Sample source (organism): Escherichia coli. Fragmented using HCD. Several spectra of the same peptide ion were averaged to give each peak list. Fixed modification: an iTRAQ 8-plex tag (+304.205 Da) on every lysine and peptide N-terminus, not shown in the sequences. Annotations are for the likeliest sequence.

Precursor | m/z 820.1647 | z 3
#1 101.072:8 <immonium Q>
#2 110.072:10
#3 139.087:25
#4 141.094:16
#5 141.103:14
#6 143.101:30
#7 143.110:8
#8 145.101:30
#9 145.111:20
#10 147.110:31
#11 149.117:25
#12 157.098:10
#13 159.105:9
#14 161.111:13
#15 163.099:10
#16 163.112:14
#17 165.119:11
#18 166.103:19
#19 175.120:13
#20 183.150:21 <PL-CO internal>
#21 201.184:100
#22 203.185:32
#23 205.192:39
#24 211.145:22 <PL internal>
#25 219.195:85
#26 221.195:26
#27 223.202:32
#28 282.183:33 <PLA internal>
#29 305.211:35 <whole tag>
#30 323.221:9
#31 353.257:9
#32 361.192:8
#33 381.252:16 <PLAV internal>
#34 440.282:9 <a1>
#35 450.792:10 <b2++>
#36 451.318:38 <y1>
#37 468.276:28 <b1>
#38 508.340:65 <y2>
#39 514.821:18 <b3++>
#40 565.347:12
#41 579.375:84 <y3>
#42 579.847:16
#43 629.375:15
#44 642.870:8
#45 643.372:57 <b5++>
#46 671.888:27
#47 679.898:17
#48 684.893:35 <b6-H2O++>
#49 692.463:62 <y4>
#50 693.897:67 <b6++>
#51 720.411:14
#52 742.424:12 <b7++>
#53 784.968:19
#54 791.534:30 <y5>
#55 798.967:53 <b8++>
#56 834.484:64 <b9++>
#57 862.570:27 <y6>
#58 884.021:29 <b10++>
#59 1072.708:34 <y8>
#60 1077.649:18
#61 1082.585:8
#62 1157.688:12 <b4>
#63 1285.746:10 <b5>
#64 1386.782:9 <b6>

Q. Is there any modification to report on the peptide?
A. None.

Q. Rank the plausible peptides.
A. YKQEQTPLAVIAGK [99%]